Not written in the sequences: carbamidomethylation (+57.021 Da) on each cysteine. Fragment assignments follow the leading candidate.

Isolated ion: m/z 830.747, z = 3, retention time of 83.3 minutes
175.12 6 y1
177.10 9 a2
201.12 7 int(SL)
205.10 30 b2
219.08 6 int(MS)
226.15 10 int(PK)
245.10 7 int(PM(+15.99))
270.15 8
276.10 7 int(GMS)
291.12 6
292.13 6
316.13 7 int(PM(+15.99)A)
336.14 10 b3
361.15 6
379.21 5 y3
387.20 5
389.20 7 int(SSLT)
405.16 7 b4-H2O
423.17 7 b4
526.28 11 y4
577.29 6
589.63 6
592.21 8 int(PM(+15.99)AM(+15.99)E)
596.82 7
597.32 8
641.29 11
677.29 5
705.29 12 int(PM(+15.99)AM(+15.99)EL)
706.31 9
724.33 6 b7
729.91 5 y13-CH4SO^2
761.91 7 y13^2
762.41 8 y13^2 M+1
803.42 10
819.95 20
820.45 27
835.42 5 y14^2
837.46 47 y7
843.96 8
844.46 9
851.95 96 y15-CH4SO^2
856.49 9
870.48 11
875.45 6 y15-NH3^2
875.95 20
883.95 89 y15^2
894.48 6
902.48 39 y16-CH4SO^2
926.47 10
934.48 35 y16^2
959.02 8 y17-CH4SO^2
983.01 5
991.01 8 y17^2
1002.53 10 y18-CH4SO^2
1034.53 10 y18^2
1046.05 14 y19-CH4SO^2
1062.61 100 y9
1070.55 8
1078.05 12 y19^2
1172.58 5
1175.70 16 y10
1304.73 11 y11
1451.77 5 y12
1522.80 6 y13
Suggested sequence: FGMSSLTPM(+15.99)AM(+15.99)ELPKPTIFFGR
Posterior probability: 99%
Close rivals: n/a
PTMs: oxidation on M9 and oxidation on M11; Molecular formula: C113H176N26O31S3; Share of listed intensity explained: 75%; Backbone bonds with an ion: 16 of 21; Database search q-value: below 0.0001

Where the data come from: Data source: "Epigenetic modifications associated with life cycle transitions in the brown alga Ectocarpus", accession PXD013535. The biological material was derived from Ectocarpus siliculosus. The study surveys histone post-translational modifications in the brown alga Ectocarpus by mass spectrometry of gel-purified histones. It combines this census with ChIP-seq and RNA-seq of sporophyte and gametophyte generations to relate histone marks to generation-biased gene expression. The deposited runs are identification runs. Sample conditions: strain: Ec32; material: histones from isolated nuclei; extract: acid-extracted histones, SDS-PAGE gel band, protease digest. Protein digestion was performed with trypsin. For these measurements the instrument was Q Exactive HF-X and fragmentation was done by HCD.